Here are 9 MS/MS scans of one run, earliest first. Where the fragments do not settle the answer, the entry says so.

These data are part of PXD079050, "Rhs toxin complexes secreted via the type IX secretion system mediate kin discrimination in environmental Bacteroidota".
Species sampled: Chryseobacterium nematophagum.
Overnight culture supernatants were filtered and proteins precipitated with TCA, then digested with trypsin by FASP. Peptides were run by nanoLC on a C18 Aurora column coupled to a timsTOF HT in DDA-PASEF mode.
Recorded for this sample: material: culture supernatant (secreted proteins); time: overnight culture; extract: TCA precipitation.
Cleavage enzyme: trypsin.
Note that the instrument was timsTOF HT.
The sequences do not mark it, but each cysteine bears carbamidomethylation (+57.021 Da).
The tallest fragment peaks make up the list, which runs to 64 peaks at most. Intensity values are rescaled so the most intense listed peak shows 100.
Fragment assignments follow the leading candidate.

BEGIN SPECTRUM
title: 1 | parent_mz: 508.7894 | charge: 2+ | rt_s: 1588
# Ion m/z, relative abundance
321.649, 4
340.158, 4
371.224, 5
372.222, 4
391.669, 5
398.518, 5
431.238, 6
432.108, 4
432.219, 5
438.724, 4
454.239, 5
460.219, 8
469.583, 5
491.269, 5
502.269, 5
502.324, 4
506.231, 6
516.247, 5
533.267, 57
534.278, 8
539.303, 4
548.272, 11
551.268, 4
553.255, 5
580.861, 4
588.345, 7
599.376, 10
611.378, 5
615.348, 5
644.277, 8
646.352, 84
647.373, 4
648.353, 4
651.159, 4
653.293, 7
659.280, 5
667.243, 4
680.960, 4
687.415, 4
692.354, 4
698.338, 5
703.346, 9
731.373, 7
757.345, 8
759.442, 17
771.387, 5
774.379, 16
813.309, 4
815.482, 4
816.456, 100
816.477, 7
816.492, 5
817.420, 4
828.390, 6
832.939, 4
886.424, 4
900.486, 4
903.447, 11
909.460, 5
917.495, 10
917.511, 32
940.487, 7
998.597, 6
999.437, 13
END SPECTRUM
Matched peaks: -
First choice: no reliable match

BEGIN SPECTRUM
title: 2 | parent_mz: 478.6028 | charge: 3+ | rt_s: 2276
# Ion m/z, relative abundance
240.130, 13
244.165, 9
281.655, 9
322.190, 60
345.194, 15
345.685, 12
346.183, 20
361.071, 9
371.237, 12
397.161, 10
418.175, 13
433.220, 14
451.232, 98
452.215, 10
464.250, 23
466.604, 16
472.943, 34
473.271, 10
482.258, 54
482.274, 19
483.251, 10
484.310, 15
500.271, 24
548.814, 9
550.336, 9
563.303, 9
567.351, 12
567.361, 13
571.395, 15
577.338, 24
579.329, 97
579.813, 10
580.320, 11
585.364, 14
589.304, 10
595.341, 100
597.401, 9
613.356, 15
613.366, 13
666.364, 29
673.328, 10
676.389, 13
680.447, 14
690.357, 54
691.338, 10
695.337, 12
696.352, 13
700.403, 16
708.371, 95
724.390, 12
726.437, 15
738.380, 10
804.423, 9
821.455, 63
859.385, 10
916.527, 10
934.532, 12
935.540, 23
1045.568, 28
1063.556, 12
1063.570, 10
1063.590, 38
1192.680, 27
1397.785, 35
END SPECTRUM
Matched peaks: -
First choice: not identified

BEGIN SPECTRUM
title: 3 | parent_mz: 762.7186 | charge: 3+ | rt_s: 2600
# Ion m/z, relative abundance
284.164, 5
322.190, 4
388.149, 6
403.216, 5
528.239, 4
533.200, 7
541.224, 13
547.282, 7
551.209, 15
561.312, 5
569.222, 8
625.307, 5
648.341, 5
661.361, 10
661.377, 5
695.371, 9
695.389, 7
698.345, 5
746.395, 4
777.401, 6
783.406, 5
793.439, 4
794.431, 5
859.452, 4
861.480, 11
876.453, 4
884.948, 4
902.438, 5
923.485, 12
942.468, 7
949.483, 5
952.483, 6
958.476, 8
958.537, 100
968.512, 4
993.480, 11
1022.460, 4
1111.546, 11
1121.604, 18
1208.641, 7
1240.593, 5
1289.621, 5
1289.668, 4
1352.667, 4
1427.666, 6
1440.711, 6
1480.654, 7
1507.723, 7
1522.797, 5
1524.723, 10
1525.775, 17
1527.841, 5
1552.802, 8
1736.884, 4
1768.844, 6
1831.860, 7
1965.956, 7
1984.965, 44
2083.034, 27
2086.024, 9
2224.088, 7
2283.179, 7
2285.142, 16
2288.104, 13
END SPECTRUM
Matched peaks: -
First choice: none found
Several fragments fit a peptide of similar m/z: TTVTDNTLSLQGMEVSMTTKK [z=3] - b4 403.216, y6 695.371, y8 923.485, y10 1111.546, y14 1552.802, y19 2083.034

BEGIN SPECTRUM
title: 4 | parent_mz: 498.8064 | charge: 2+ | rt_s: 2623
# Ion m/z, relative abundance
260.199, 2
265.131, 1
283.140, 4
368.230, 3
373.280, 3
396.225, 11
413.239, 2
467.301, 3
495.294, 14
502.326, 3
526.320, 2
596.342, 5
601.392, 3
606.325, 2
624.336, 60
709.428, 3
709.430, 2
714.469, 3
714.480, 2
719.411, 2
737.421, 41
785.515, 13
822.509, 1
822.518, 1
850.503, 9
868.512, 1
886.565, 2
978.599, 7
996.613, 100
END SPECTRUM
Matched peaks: -
First choice: no confident match

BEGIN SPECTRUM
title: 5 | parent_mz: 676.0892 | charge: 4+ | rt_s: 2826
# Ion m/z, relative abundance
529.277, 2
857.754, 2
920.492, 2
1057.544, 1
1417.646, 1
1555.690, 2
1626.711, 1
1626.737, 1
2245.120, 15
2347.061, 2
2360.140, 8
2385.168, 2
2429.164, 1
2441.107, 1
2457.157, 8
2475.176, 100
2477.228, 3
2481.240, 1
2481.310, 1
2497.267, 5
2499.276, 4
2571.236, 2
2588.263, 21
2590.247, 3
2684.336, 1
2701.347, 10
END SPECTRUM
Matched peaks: -
First choice: no confident match

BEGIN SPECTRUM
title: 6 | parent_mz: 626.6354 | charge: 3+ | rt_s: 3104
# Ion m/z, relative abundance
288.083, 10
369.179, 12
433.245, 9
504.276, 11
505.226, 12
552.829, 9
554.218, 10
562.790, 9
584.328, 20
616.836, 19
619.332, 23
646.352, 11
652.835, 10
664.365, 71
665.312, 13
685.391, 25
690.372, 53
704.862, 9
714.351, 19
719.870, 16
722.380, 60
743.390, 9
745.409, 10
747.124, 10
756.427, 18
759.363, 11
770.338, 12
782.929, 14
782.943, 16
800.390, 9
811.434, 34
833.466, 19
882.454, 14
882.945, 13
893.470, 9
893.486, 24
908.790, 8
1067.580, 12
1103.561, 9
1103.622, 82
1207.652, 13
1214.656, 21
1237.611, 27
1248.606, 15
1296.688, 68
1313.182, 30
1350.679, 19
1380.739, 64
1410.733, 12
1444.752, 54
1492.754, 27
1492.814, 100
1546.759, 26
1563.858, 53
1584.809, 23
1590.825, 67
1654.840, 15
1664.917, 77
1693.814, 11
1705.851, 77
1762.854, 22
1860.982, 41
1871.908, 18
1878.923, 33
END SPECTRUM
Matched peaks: -
First choice: unknown

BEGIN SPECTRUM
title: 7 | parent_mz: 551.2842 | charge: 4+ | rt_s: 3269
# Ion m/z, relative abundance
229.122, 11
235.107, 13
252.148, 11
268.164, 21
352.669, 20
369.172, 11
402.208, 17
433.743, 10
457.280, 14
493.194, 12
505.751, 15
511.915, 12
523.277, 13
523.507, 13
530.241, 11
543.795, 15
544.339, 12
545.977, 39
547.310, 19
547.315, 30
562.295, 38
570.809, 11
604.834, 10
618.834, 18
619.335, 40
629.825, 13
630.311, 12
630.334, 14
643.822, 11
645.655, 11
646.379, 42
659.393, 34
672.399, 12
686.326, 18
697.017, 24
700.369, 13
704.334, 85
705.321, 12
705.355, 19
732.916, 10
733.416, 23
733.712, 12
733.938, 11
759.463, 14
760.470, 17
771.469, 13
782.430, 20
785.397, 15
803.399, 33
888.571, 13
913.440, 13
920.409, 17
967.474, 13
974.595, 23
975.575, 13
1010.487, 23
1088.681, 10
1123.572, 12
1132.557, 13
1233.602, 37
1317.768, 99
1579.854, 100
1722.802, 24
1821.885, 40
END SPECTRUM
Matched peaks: -
First choice: no confident match

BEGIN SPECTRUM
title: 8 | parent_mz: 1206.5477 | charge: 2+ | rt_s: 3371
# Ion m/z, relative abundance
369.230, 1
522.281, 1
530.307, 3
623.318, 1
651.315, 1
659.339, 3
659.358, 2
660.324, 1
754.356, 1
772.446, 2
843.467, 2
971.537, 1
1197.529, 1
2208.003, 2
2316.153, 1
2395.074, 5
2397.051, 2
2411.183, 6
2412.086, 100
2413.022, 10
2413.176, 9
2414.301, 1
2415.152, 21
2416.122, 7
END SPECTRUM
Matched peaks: -
First choice: no confident match

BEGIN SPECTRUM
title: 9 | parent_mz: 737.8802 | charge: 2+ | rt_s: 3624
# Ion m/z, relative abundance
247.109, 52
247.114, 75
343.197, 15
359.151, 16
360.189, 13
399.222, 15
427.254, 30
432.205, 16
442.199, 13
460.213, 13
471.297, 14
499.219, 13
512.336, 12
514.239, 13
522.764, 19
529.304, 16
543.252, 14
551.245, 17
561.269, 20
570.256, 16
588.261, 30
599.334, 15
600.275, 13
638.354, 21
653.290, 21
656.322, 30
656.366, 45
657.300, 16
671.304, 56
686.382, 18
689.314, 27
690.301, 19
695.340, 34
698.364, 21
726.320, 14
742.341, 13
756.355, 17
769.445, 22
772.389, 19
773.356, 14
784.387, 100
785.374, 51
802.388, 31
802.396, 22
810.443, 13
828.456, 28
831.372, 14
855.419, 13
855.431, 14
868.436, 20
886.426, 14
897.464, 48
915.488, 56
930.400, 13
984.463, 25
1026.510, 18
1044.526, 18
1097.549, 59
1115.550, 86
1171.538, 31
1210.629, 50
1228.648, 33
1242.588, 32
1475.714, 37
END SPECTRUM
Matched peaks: -
First choice: unknown